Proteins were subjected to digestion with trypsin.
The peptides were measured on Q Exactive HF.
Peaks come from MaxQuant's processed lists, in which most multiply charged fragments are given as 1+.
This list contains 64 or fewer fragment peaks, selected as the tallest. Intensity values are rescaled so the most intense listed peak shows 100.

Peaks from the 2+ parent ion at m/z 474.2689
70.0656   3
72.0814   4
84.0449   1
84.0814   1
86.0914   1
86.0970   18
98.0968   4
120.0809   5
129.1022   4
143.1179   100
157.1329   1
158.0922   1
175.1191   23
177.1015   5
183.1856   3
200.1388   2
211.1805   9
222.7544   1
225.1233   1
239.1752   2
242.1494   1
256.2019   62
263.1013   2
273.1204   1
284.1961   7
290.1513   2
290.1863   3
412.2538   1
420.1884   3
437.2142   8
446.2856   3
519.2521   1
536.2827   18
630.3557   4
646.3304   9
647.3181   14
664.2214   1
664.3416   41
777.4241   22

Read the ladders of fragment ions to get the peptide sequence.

The precursor's neutral mass is 946.523 Da, given m/z 474.2689 and charge 2+.

Stepping through the y ions from the C-terminus, beginning from water plus a proton (19.018):
y1 175.1191: +156.1013 = R
y3 437.2142: +262.0951 = a gap consistent with D + F, or M + M
y4 536.2827: +99.0685 = V
y5 664.3416: +128.0589 = Q
y6 777.4241: +113.0825 = L/I
From the final y ion to the full peptide (MH+): 170.11 = L/I with the terminal +57.02

The b series is read from the N-terminus and starts from a proton (1.007):
b? 284.1961: +283.1888 = a stretch that the mass alone does not identify
b? 412.2538: +128.0577 = Q

Putting the steps together: (+57.02)-LLQV{262.0951}R. This is not a full sequence. L = Leu or Ile.

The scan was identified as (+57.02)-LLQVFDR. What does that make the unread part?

262.0951: FD, 262.095 by calculation
Total: 946.524 Da calculated, 946.523 Da from the precursor.

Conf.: 85%
Annotated peaks: 143.1179 a1, 256.2019 a2, 664.3416 y5, 175.1191 y1, 777.4241 y6, 86.0970 imm(L/I), 536.2827 y4, 647.3181 y5-NH3, 646.3304 y5-H2O, 437.2142 y3, 284.1961 b2, 120.0809 imm(F), 72.0814 imm(V), 420.1884 y3-NH3, 263.1013 internal FD, 242.1494 internal LQ, 158.0922 y1-NH3, 84.0449 imm(Q-NH3), 273.1204 y2-NH3, 412.2538 b3, 519.2521 y4-NH3